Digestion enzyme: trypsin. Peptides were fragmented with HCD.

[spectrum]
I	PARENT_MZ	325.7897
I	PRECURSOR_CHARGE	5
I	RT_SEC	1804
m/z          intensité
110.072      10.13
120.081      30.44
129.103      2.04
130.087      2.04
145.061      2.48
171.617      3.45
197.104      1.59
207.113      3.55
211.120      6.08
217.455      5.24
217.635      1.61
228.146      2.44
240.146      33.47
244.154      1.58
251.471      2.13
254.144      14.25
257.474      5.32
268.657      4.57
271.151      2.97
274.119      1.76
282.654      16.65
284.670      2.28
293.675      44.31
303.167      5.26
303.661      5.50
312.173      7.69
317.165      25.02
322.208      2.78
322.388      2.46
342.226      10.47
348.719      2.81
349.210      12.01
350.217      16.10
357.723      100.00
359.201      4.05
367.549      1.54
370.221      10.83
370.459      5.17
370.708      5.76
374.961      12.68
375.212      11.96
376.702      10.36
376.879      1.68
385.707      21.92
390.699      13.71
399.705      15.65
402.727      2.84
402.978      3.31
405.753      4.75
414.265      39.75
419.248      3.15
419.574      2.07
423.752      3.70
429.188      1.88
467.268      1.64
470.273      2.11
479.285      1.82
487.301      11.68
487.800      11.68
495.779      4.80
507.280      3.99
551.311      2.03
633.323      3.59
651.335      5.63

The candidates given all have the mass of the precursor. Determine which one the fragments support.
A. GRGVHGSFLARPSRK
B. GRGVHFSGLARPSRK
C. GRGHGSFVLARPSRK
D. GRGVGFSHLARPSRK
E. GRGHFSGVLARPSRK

A, which is GRGVHGSFLARPSRK. Matched b and y fragment ions: 13 for A, 10 for B, 7 for C, 8 for D and 7 for E.

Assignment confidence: 99%
Identified fragments:
ion	m/z
y4	487.301
y4++	244.154
y5++ +R	322.208
y6++ +A	357.723
y7++ +L	414.265
y8++ +F	487.800
b3 +GRG	271.151
b4 +V	370.221
b5 +H	507.280
b5++	254.144
b6++ +G	282.654
b7 +S	651.335
b8++ +F	399.705
y1-H2O	129.103
y1-NH3	130.087
y4-NH3	470.273
y6-H2O++	348.719
y6-NH3++	349.210
y7-NH3++	405.753
y8-NH3++	479.285
y10-NH3++	551.311
b2-NH3	197.104
b7-H2O	633.323
b7-H2O++	317.165
b8-H2O++	390.699
a4	342.226
parent-NH3^5	322.388
GS internal	145.061
AR internal	228.146
HGSF internal	429.188
imm H	110.072
imm F	120.081